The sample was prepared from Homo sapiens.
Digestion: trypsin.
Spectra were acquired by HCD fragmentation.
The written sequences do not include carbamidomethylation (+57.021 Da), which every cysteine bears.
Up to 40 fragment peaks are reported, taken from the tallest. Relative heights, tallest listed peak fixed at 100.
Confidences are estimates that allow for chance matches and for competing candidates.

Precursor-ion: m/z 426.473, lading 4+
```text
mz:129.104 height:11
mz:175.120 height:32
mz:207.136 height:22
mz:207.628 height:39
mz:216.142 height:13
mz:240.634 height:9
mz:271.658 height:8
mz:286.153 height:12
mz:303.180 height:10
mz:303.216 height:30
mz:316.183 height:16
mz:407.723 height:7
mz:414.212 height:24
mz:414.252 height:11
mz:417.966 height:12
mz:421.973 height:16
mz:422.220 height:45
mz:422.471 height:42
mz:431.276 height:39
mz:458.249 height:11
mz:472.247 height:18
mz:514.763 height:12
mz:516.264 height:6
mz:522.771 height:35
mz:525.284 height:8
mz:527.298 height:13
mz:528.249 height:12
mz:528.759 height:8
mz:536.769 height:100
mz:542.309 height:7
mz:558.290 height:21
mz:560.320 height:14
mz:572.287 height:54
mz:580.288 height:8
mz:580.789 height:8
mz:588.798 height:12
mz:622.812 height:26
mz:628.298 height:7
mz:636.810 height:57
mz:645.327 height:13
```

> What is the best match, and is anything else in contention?
REQLMREEAEQKR
Confidence: 99%
Next best: none in contention

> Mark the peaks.
175.12 → y1
207.63 → y3-NH3++
216.14 → y3++
271.66 → y4-H2O++
286.15 → b2
303.22 → y2
316.18 → y5++
407.72 → b6++
414.21 → b3
414.25 → y3-NH3
421.97 → precursor-H2O++++
422.22 → precursor-NH3++++
422.47 → precursor-NH3++++ iso1
431.28 → y3
472.25 → b7++
514.76 → y8-NH3++
516.26 → y12+++
527.30 → b4
528.25 → b8-NH3++
536.77 → b8++
542.31 → y4-H2O
560.32 → y4
572.29 → b9++
580.29 → y9-NH3++
580.79 → y9-NH3++ iso1
588.80 → y9++
628.30 → b10-NH3++
636.81 → b10++

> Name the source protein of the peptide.
Caprin-1 (CAPRIN1, Q14444), residues 133 to 145.